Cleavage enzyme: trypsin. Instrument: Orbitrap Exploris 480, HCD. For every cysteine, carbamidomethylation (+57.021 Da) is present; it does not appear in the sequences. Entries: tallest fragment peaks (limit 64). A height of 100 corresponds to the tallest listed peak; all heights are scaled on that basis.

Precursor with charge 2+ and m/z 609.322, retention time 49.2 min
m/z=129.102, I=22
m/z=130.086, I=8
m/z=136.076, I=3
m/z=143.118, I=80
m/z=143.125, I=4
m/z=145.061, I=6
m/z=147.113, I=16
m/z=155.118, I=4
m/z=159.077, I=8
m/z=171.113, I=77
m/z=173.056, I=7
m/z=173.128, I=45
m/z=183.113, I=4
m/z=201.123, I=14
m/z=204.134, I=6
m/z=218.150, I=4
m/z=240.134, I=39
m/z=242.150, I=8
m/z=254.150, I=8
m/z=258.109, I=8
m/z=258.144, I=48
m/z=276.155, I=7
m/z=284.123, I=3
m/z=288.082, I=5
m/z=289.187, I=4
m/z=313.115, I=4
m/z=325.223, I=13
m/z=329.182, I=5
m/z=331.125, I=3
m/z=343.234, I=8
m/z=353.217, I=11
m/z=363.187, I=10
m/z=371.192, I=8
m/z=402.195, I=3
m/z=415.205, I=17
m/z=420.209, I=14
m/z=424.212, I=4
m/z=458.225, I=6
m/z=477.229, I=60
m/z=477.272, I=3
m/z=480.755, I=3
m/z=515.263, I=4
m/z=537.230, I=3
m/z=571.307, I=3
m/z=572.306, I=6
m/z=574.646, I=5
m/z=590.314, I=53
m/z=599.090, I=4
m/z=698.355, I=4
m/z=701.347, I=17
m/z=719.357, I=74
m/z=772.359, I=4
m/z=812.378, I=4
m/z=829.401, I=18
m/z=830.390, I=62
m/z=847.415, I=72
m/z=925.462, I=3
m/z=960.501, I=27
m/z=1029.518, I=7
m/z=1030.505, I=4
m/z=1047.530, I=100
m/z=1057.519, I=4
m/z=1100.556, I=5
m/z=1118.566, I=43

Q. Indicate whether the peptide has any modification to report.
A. None to report.

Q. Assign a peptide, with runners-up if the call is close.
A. VASLQELGGSEK 0.99

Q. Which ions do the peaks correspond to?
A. 129.10 -> y1-H2O; 130.09 -> y1-NH3; 143.12 -> a2; 145.06 -> int(GS); 147.11 -> y1; 159.08 -> int(AS); 171.11 -> b2; 173.13 -> int(SL-CO); 183.11 -> int(SL-H2O); 201.12 -> int(SL); 240.13 -> b3-H2O; 242.15 -> int(LQ); 258.11 -> int(QE); 258.14 -> b3; 276.16 -> y2; 329.18 -> int(SLQ); 331.13 -> int(GGSE); 353.22 -> b4-H2O; 363.19 -> y3; 371.19 -> int(LQE); 402.20 -> y4-H2O; 415.21 -> y8-H2O^2+; 420.21 -> y4; 424.21 -> y8^2+; 458.23 -> int(SLQE); 477.23 -> y5; 480.76 -> y9^2+; 515.26 -> y10-H2O^2+; 572.31 -> y6-H2O; 590.31 -> y6; 701.35 -> y7-H2O; 719.36 -> y7; 829.40 -> y8-H2O; 830.39 -> y8-NH3; 847.42 -> y8; 925.46 -> b10-NH3; 960.50 -> y9; 1029.52 -> y10-H2O; 1030.51 -> y10-NH3; 1047.53 -> y10; 1100.56 -> y11-H2O; 1118.57 -> y11

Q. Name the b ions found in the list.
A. b2 and b3.